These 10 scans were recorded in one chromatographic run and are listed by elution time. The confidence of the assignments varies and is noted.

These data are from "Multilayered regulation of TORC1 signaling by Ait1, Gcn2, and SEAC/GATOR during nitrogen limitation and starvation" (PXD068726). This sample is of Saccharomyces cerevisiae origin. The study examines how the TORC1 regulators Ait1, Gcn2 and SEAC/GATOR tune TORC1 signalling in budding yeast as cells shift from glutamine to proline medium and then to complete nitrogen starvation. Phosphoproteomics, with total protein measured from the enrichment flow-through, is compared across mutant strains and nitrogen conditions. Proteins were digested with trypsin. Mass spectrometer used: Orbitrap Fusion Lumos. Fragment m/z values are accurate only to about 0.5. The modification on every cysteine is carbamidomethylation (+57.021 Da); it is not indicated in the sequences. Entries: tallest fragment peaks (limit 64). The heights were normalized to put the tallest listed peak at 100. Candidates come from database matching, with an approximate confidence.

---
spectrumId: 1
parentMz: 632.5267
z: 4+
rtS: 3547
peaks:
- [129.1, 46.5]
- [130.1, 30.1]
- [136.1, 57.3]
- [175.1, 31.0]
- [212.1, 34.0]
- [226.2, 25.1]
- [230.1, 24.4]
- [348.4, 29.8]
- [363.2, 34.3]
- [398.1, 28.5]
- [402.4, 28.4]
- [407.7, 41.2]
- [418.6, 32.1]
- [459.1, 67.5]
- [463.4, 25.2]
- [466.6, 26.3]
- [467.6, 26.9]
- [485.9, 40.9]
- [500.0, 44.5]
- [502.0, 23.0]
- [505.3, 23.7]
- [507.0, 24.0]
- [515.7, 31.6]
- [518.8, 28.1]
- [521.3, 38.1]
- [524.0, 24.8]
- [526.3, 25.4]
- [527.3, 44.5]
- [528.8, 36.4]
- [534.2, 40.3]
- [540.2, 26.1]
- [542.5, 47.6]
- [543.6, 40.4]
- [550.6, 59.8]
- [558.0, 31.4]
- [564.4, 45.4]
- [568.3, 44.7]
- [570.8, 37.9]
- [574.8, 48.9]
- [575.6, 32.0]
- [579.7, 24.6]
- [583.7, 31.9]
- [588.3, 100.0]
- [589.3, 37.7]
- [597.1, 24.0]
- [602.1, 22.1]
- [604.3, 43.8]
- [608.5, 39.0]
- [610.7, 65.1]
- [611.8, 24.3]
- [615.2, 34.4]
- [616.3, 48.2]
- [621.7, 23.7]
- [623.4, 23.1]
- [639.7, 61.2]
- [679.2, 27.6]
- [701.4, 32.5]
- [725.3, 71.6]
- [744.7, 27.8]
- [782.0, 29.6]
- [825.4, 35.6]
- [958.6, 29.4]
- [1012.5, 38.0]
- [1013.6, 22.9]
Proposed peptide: KTS[Phospho]VS[Phospho]TNAENDHASSLHEGNLR
Certainty: 45%
Not ruled out: KTS[Phospho]VST[Phospho]NAENDHASSLHEGNLR 15%; KTSVS[Phospho]T[Phospho]NAENDHASSLHEGNLR 15%; KT[Phospho]SVS[Phospho]TNAENDHASSLHEGNLR 10%
Positional isomers that this scan does not fully resolve.
Source protein: Increased rDNA silencing protein 4 (IRS4, P36115)
Peak identities for the first candidate: 175.1 = y1; 230.1 = b2; 398.1 = b4-H3PO4; 402.4 = y3; 407.7 = y11^3; 459.1 = y4; 463.4 = y8^2; 507.0 = y9^2; 588.3 = y5; 589.3 = y5 M+1; 597.1 = b10^2; 608.5 = parent-H3PO4^4; 610.7 = y11^2; 725.3 = y6 or y13^2; 825.4 = y15^2; 1012.5 = y9; 1013.6 = y9 M+1

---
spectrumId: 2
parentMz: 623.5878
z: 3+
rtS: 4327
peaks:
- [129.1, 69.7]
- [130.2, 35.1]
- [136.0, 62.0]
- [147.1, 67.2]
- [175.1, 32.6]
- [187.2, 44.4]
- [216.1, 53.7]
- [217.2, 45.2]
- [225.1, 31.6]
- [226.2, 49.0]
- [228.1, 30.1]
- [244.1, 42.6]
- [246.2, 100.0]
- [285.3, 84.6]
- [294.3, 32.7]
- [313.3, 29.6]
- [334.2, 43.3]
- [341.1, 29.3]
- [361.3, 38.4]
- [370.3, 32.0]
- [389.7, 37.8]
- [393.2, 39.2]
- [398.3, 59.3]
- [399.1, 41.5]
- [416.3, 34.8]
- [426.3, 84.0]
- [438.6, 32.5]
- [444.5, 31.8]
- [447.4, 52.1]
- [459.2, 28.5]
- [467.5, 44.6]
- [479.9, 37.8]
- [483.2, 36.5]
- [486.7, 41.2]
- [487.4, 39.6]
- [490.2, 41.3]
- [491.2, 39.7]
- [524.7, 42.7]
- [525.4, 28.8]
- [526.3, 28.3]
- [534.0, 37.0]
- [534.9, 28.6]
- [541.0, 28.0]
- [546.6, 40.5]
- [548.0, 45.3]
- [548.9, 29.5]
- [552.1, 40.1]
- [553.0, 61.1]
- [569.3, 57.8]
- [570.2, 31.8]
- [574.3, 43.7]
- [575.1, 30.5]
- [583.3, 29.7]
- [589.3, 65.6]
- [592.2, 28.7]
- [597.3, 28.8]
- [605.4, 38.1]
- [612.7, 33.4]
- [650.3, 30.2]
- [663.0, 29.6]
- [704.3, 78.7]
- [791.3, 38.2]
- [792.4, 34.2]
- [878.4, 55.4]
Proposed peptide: RSS[Phospho]IGS[Phospho]QDSSDVEDVK
Certainty: 50%
Not ruled out: RS[Phospho]SIGS[Phospho]QDSSDVEDVK 35%
Positional isomers that this scan does not fully resolve.
Source protein: Stationary phase protein 4 (SPG4, Q04438)
Peak identities for the first candidate: 129.1 = a1 or y1-H2O; 147.1 = y1; 216.1 = a2; 244.1 = b2; 246.2 = y2; 313.3 = b3-H3PO4; 361.3 = y3; 426.3 = b4-H3PO4; 447.4 = b8-H3PO4^2; 490.2 = y4; 583.3 = b10^2; 589.3 = y5; 592.2 = b11-H3PO4^2; 704.3 = y6; 791.3 = y7; 878.4 = y8

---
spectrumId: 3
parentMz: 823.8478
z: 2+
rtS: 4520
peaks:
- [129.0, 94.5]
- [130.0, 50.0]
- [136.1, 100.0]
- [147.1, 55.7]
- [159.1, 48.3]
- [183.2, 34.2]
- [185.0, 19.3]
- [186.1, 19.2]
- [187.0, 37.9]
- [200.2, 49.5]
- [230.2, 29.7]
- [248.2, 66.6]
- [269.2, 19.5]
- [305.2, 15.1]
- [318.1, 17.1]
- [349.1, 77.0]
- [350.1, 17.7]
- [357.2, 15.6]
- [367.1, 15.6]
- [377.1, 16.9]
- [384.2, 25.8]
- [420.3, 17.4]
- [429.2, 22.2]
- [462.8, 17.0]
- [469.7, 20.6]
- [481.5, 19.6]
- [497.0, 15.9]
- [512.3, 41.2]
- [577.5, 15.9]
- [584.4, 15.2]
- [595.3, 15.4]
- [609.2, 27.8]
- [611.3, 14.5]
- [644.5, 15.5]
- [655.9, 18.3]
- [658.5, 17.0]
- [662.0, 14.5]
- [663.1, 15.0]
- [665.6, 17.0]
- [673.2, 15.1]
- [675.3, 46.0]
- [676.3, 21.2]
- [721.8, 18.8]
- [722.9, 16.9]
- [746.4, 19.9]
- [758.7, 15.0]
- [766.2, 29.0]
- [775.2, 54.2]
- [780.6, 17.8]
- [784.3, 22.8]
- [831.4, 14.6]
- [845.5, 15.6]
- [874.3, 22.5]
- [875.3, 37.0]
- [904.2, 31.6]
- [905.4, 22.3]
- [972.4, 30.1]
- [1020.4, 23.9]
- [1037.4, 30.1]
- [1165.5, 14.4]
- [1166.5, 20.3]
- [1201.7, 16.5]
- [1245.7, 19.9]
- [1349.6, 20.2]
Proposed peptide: KAS[Phospho]DNFNDYYTTK
Certainty: 99%
Chemical formula: C69H100N17O28P | Source protein: Protein DSE1 (DSE1, P40077) | Residues whose order the peaks leave open: K1-A2, N5-F6, N7-D8
Peak identities: 129.0 = y1-H2O; 136.1 = Imm-Y; 147.1 = y1; 183.2 = b2-NH3; 200.2 = b2; 230.2 = y2-H2O; 248.2 = y2; 269.2 = b3-H3PO4; 349.1 = y3; 367.1 = b3; 384.2 = b4-H3PO4; 512.3 = y4; 675.3 = y5; 676.3 = y5 M+1; 775.2 = parent-H3PO4^2; 874.3 = b8-H3PO4; 904.2 = y7; 905.4 = y7 M+1; 972.4 = b8; 1037.4 = b9-H3PO4; 1165.5 = y9; 1349.6 = y11-H3PO4

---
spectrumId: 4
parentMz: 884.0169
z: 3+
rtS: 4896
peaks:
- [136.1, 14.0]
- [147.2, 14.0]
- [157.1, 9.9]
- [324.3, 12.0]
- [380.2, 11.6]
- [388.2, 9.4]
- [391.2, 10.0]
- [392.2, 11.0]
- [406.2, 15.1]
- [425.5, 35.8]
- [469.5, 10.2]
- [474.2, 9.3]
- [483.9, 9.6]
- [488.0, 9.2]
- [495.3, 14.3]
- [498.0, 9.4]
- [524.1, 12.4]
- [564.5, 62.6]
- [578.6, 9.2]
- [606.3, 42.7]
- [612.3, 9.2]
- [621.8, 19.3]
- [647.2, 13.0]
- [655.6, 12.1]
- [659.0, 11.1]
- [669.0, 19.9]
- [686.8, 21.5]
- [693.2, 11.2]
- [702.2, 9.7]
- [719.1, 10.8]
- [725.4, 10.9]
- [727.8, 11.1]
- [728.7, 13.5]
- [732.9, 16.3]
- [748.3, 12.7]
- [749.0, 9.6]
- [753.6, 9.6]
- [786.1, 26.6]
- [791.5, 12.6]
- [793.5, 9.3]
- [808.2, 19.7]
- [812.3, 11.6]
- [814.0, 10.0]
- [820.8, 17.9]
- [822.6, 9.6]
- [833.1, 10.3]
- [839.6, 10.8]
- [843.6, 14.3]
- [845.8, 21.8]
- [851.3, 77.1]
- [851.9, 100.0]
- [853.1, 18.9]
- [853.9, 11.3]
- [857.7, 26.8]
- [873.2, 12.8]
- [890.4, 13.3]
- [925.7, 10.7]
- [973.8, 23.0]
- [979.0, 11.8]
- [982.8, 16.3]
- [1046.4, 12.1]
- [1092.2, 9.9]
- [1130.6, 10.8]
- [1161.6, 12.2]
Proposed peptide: GRGYGDFDS[Phospho]EDEDYDYGRSPNR
Certainty: 85%
Not ruled out: GRGY[Phospho]GDFDSEDEDYDYGRSPNR 5%
Positional isomers that this scan does not fully resolve.
Chemical formula: C107H149N32O46P | Source protein: Protein YSC84 (YSC84, P32793) | Residues whose order the peaks leave open: G1-D6, F7-S9, E10-E12, Y14-D15, G17-R22
Peak identities for the first candidate: 136.1 = Imm-Y; 157.1 = y1-H2O; 425.5 = y7^2; 469.5 = b9-H3PO4^2; 474.2 = b5-NH3; 564.5 = y9^2; 606.3 = b6; 612.3 = y5-NH3; 621.8 = y10^2; 808.2 = y13^2; 851.3 = parent-H3PO4^3; 973.8 = b16-H2O^2 or y16-H3PO4^2; 982.8 = b16^2

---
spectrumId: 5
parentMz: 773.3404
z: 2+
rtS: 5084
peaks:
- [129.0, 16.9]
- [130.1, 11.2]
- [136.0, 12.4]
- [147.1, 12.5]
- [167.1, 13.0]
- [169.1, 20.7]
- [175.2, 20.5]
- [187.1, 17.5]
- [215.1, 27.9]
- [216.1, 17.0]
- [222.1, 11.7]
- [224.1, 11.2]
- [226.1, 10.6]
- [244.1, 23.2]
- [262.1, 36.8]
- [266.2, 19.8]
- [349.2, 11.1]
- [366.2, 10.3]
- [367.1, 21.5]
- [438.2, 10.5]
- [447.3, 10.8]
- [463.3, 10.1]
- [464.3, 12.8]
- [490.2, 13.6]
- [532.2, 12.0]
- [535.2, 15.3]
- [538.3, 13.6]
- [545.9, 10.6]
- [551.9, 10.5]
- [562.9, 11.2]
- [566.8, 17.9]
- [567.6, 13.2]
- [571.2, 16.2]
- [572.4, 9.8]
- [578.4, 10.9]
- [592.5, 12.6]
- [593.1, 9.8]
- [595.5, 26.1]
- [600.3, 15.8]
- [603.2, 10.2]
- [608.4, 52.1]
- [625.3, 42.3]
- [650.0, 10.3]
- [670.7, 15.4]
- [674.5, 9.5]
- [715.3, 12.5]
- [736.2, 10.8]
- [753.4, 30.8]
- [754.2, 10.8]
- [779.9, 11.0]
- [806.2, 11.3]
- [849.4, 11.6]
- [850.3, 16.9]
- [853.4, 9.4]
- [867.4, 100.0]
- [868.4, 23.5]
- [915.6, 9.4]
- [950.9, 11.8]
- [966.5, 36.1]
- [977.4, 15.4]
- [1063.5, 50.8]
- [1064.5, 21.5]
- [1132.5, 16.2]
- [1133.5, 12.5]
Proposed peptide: VDTS[Phospho]PVNQSFESR
Certainty: 95%
Chemical formula: C61H97N18O27P | Source protein: Factor interacting with REF2 (FIR1, P40020) | Residues whose order the peaks leave open: V1-D2, T3-S4, F10-E11
Peak identities: 175.2 = y1; 187.1 = a2; 215.1 = b2; 244.1 = y2-H2O; 262.1 = y2; 538.3 = y4; 625.3 = y5; 753.4 = y6; 754.2 = y6 M+1; 849.4 = y7-H2O; 867.4 = y7; 868.4 = y7 M+1; 966.5 = y8; 1063.5 = y9; 1064.5 = y9 M+1; 1132.5 = y10-H3PO4; 1133.5 = y10-H3PO4 M+1

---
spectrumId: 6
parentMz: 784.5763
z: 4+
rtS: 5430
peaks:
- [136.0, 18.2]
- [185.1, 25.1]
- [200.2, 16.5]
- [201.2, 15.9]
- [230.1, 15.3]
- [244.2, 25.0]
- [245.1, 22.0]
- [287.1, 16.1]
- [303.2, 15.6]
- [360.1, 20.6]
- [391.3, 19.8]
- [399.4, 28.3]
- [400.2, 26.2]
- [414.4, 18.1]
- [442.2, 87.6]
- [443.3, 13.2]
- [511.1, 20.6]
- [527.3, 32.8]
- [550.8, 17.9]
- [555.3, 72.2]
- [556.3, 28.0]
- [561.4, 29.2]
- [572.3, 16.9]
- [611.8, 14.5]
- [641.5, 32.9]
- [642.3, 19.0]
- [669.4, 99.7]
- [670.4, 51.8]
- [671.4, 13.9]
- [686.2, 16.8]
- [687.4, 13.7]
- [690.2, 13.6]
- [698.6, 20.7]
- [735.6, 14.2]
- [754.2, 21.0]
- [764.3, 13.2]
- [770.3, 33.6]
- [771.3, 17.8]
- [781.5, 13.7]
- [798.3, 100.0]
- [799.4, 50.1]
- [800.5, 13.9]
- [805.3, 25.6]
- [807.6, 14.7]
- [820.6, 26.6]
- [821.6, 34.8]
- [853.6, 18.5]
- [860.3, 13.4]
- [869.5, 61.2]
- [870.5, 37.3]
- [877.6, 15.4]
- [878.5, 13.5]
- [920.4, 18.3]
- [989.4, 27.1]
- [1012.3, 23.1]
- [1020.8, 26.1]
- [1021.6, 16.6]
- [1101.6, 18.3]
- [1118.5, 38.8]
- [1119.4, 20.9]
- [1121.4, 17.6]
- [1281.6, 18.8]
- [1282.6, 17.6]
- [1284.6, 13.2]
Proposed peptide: RDGLLNEAEGDNIDEDYES[Phospho]DEDEERK
Certainty: 99%
Chemical formula: C122H188N35O60P | Source protein: THO complex subunit MFT1 (MFT1, P33441) | Residues whose order the peaks leave open: R1-L4, A8-N12, I13-E15, D16-S19, E21-D22, R25-K26
Peak identities: 136.0 = Imm-Y; 244.2 = a2; 303.2 = y2; 442.2 = b4; 443.3 = b4 M+1; 527.3 = a5; 555.3 = b5; 556.3 = b5 M+1; 561.4 = y4; 641.5 = y10-H3PO4^2 or a6; 669.4 = b6; 670.4 = b6 M+1; 690.2 = y10^2 or b13-H2O^2; 798.3 = b7; 799.4 = b7 M+1; 805.3 = y6; 821.6 = b15^2; 869.5 = b8 or y13^2; 920.4 = y7; 989.4 = y8-H3PO4; 1118.5 = y9-H3PO4; 1119.4 = y9-H3PO4 M+1; 1281.6 = y10-H3PO4; 1282.6 = y10-H3PO4 M+1; 1284.6 = b12

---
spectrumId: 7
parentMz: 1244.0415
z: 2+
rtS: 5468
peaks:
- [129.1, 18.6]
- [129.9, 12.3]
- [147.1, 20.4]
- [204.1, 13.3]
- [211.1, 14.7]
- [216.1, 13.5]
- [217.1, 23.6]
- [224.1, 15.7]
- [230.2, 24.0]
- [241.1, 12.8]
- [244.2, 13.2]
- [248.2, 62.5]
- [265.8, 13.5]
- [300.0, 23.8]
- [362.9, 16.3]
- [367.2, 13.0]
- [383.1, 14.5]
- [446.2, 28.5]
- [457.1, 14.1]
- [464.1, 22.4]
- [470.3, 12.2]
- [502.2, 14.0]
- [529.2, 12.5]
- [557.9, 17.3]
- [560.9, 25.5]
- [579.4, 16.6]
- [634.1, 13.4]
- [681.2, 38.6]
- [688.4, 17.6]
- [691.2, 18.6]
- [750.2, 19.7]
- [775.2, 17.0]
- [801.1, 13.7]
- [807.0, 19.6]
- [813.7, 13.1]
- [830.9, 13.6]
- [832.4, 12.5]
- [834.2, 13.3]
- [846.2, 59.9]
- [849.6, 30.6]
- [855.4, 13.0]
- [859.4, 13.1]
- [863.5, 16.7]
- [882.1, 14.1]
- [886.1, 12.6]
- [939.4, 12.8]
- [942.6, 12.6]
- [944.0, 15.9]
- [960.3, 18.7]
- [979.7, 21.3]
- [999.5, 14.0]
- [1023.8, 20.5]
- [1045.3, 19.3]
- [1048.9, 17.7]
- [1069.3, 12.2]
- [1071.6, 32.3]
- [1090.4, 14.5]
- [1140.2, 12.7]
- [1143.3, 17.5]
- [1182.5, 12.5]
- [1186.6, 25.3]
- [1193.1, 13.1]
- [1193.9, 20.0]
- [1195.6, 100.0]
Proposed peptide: GIDS[Phospho]DNDNVIREDDTGINTDTK
Certainty: 85%
Not ruled out: something unlisted 15%
Chemical formula: C95H156N29O47P | Source protein: Chromosomal passenger complex protein BIR1 (BIR1, P47134) | Residues whose order the peaks leave open: G1-D7, N8-D14, T15-G16, I17-N18, T19-D20
Peak identities: 129.1 = y1-H2O; 147.1 = y1; 230.2 = y2-H2O; 248.2 = y2; 446.2 = y4-H2O; 464.1 = y4; 470.3 = b5-H3PO4; 691.2 = y6; 832.4 = y8-NH3; 846.2 = y15^2; 849.6 = y8; 1071.6 = b20-H3PO4^2

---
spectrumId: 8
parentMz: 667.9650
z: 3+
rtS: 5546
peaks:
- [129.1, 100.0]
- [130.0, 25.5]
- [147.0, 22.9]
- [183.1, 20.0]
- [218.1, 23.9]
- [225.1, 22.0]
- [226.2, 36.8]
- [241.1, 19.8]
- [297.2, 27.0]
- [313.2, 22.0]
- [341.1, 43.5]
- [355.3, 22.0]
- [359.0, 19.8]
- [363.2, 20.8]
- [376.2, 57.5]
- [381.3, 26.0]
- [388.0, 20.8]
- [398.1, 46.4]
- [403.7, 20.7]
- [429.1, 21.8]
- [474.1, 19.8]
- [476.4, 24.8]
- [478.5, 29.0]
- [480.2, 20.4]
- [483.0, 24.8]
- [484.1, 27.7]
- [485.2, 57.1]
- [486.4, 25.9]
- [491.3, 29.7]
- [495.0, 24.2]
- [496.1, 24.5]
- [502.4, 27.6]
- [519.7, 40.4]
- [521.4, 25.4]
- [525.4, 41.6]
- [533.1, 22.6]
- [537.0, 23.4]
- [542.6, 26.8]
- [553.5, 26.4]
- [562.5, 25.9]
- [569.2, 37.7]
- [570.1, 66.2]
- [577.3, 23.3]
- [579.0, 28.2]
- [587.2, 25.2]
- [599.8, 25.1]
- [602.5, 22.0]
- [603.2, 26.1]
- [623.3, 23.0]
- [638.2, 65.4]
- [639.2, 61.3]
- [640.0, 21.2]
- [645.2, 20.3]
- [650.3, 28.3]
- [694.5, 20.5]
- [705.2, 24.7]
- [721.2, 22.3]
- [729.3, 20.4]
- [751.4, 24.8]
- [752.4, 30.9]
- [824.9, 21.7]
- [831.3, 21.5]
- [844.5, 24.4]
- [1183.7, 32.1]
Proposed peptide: KEGT[Phospho]PKTDS[Phospho]FIFDGTAK
Certainty: 85%
Not ruled out: KEGT[Phospho]PKT[Phospho]DSFIFDGTAK 10%
Positional isomers that this scan does not fully resolve.
Chemical formula: C82H130N20O34P2 | Source protein: Mediator of RNA polymerase II transcription subunit 4 (MED4, Q12343) | Residues whose order the peaks leave open: K1-G3, P5-K6, T7-F10, G14-T15
Peak identities for the first candidate: 129.1 = y1-H2O; 147.0 = y1; 218.1 = y2; 241.1 = b2-NH3; 297.2 = b3-H2O or b5^2; 376.2 = y4; 398.1 = b4-H3PO4; 474.1 = y5-NH3; 491.3 = y5; 496.1 = b4; 577.3 = b10-H3PO4^2; 623.3 = b6-H3PO4; 638.2 = y6; 705.2 = y12^2 or y13-H3PO4^2; 721.2 = b6; 751.4 = y7; 844.5 = y14^2

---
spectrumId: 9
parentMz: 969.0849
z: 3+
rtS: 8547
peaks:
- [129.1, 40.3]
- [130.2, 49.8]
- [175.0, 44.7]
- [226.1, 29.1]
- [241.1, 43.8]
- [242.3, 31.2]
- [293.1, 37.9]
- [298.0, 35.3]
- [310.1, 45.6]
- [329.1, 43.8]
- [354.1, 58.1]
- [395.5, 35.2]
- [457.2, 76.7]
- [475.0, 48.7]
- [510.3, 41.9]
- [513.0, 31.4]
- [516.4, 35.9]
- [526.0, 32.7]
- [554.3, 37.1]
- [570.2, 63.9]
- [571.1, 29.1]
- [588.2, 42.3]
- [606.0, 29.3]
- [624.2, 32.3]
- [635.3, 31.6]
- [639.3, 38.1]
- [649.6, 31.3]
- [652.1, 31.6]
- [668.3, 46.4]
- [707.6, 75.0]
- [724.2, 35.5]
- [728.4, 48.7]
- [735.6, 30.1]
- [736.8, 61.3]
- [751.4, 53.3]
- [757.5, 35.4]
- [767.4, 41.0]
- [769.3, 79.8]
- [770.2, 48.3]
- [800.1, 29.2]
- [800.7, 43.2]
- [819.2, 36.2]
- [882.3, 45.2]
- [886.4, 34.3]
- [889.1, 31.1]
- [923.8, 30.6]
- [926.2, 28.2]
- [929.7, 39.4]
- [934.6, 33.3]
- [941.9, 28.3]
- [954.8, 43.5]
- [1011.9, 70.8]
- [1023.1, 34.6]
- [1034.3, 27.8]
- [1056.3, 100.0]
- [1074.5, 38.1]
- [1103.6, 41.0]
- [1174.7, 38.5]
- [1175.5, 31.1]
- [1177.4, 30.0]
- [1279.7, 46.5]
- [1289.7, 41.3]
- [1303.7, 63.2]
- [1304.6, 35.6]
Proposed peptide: [Acetyl]-SEESLFESS[Phospho]PQKMEYEITNYSER
Certainty: 80%
Not ruled out: [Acetyl]-SEESLFES[Phospho]SPQKMEYEITNYSER 15%
Positional isomers that this scan does not fully resolve.
Source protein: Acetyl-CoA carboxylase (ACC1, Q00955)
Peak identities for the first candidate: 130.2 = b1; 175.0 = y1; 475.0 = b4; 554.3 = y4; 588.2 = b5; 668.3 = y5; 769.3 = y6; 770.2 = y6 M+1; 882.3 = y7; 926.2 = y22^3; 1174.7 = y9; 1175.5 = y9 M+1; 1303.7 = y10; 1304.6 = y10 M+1

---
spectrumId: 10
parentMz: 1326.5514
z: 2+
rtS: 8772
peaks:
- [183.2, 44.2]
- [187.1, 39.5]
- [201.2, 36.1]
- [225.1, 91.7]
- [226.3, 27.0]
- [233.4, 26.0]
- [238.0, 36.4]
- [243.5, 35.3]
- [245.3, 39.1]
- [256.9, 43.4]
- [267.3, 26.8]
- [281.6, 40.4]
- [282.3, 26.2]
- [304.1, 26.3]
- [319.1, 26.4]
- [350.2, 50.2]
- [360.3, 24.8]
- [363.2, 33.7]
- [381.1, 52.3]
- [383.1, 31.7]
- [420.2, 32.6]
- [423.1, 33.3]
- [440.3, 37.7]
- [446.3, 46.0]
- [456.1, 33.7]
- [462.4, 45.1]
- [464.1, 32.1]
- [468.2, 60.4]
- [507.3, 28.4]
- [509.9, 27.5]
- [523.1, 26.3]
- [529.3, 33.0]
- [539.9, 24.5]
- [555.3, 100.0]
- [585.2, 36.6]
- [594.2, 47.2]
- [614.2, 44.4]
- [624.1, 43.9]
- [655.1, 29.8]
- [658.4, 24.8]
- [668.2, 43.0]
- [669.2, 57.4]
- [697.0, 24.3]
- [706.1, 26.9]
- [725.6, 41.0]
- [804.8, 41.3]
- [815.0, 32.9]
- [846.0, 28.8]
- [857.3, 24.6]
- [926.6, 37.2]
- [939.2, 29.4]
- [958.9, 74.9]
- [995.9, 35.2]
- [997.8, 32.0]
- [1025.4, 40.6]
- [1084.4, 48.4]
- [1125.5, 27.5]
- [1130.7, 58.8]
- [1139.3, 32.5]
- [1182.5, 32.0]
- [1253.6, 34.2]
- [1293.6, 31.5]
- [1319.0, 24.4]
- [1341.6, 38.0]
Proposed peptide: S[Phospho]LNGEEDDESDQDLDEILSSFSK
Certainty: 60%
Not ruled out: SLNGEEDDES[Phospho]DQDLDEILSSFSK 25%
Positional isomers that this scan does not fully resolve.
Source protein: Kelch repeat-containing protein 3 (KEL3, Q08979)
Peak identities for the first candidate: 183.2 = b2-H3PO4; 381.1 = y3; 468.2 = y4; 555.3 = y5; 668.2 = y6; 857.3 = y15^2; 1025.4 = y9; 1139.3 = b10-NH3; 1253.6 = y11